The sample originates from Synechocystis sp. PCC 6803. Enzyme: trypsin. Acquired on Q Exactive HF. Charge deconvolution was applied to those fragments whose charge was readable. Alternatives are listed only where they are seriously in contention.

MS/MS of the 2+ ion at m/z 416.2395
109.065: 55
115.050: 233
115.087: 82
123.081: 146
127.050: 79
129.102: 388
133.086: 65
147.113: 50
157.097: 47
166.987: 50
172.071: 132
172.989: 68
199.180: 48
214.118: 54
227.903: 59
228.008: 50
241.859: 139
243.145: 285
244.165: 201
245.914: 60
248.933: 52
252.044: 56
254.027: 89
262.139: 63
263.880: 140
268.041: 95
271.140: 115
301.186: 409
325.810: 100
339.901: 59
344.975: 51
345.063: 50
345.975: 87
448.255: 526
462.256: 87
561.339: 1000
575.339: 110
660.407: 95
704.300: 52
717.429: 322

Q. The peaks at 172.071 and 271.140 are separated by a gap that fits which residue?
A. The residue matching the gap of 99.069 is valine (V), residue mass 99.068.

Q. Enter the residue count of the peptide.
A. Residues: 9.

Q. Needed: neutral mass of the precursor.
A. With 1.00728 as the proton mass, (m/z − 1.00728) × 2 = 830.464 Da.

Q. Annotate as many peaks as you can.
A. 147.113 -> y1 | 244.165 -> y2 | 301.186 -> y3 | 448.255 -> y4 | 561.339 -> y5 | 660.407 -> y6 | 717.429 -> y7 | 115.050 -> b2 | 172.071 -> b3 | 271.140 -> b4 | 129.102 -> y1-H2O | 243.145 -> a4 | 157.097 -> int GV | 214.118 -> int GGV

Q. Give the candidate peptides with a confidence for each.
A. {"GGGVIFGPK": "secure, 99%"}

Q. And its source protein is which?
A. Large ribosomal subunit protein uL4 (rplD, P73319), residues 85 to 93.

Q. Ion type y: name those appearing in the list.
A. y1, y2, y3, y4, y5, y6 and y7.

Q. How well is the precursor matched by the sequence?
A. The theoretical m/z is 416.2398, which gives an error of -0.7 ppm.

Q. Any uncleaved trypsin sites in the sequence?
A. No.